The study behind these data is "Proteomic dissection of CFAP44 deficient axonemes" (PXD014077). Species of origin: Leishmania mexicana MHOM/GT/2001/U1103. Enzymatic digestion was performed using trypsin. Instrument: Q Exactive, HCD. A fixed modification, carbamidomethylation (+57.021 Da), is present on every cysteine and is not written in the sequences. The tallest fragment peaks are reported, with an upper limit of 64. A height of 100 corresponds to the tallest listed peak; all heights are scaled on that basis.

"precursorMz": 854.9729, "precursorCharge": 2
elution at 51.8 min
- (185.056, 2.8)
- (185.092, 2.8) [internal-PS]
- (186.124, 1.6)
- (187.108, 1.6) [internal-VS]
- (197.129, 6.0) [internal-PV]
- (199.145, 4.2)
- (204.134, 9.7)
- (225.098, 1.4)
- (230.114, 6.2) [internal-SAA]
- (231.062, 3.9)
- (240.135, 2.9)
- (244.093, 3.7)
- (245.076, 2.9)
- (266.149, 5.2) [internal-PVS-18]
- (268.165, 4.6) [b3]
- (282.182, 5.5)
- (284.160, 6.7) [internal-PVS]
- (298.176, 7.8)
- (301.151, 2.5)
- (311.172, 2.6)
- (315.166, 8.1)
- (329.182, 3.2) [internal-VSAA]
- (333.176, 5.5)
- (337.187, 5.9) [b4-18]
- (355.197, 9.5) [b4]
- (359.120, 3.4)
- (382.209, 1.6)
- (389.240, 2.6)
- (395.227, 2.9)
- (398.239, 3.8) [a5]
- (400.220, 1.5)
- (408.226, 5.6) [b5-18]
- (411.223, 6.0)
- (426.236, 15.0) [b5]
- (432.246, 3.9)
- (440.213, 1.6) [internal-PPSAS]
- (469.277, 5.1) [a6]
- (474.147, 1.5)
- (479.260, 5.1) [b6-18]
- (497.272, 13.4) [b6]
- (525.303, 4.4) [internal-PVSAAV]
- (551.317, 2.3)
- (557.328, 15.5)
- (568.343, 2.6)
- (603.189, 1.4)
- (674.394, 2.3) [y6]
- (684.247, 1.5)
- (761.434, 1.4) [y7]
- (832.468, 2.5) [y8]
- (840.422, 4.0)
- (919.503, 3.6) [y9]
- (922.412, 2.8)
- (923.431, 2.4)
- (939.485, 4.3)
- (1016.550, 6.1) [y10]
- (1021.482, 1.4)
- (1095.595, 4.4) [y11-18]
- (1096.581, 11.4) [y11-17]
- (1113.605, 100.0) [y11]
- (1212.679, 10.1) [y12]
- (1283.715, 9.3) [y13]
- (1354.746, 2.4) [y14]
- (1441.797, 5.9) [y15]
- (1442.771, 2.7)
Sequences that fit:
- APVSAAVPPSASGPFVVR: 0.99
Calculated monoisotopic mass: 1707.9308 Da; Precursor error: +0.3 ppm; Matched intensity: 67%; Bond coverage: 10 of 17; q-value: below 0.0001; Source protein: Centrosomal protein POC5 (LMXM_36_2690, E9AT47); Position in protein: 292-309; Taxon: Leishmania mexicana; Measured neutral mass: 1707.931 Da
Another precursor seems to contribute: VVDDQDEVDDWSHVCGCIVEGK/3 at m/z 854.37, with 199.145 [b2], 204.134 [y2], 333.176 [y3], 432.246 [y4], 922.412 [y8], 1021.482 [y9]